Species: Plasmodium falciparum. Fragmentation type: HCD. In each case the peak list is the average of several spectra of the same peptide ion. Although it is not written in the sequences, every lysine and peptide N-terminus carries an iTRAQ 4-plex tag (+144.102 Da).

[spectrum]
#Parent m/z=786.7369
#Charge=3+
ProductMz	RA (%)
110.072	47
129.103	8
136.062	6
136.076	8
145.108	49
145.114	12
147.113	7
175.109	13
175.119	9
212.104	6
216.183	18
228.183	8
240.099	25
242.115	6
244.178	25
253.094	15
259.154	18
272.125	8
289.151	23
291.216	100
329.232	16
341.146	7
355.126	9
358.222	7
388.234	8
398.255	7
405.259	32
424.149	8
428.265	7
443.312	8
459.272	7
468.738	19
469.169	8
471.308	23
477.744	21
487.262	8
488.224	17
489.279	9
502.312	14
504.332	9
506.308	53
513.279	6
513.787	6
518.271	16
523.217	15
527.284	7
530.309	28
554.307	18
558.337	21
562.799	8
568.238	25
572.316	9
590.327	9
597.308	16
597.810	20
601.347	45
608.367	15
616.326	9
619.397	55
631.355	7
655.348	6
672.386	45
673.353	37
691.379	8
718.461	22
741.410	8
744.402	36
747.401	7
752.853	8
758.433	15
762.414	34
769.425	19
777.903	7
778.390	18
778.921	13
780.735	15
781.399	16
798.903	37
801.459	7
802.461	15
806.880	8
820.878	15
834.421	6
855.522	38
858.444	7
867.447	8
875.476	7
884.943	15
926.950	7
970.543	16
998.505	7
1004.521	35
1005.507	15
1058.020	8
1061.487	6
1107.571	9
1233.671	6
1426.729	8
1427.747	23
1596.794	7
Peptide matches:
#1 VTSGTTAPSSSMHDHVITNK | 99%
Chemical formula: C93[13C]6H164N28[15N]2O34S
Share of listed intensity explained: 44%
Order not fixed by the main ion series: T2-G4, P8-M12
Marked peaks:
ion	m/z
y1	291.216
y2	405.259
y3	506.308
y4	619.397
y5	718.461
y6	855.522
y6^2	428.265
y7	970.543
y8^2	554.307
y13	1596.794
y13^2	798.903
y14^2	834.421
y15^2	884.943
y19^2	1058.020
b1	244.178
b4	489.279
b5	590.327
b6	691.379
b7	762.414
b15^2	820.878
b17^2	926.950
y2-NH3	388.234
b5-H2O	572.316
b7-H2O	744.402
a1	216.183
parent-H2O^3	780.735
internal-HD	253.094
internal-PSS	272.125
imm(H)	110.072
tag ion	145.108